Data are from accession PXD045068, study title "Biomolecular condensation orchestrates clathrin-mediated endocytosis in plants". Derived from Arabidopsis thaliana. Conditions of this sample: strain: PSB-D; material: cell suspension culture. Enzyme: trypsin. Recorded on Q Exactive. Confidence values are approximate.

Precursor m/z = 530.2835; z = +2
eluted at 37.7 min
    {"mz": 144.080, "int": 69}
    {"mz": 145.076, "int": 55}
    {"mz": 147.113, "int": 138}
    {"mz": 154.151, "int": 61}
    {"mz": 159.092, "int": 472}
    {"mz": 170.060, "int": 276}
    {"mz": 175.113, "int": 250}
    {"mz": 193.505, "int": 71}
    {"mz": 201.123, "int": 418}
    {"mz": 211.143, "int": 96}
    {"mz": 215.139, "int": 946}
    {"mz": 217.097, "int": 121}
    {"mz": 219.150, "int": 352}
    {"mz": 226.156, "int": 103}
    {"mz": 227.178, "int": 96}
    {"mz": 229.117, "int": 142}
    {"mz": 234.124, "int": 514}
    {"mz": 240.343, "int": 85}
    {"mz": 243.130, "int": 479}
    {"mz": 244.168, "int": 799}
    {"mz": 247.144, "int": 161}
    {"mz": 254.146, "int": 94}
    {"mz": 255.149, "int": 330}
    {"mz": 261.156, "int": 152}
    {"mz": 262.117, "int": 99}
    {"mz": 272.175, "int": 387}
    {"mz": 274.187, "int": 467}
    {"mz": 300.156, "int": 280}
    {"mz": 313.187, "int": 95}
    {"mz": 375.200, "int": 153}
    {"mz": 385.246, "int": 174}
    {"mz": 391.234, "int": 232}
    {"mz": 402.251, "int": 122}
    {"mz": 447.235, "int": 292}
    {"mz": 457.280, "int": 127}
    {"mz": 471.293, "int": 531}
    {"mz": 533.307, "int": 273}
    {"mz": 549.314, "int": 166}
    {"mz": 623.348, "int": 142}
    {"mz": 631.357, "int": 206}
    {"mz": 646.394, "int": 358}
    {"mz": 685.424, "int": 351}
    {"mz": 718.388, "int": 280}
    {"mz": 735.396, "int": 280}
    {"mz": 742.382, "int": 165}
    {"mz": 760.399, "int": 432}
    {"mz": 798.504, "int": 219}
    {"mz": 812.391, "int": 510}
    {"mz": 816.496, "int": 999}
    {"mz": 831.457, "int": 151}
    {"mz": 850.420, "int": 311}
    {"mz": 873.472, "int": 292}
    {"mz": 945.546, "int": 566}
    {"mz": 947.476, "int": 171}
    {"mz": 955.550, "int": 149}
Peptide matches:
- WLELAWNK (prob. 0.95)
PTMs: none
Formula: C52H74N12O12
Matched intensity: 15%
Backbone bonds with an ion: 5 of 7
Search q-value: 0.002
Measured neutral mass: 1058.552 Da
Explained peaks: 159.09 [immonium W], 760.40 [y6], 272.18 [a2], 447.24 [y3], 631.36 [y5], 742.38 [y6-18], 261.16 [y2], 147.11 [y1]
Likely also present: IPDWFLNR [z=2] - 211.14 [b2], 549.31 [y4], 735.40 [y5], 850.42 [y6], 947.48 [y7]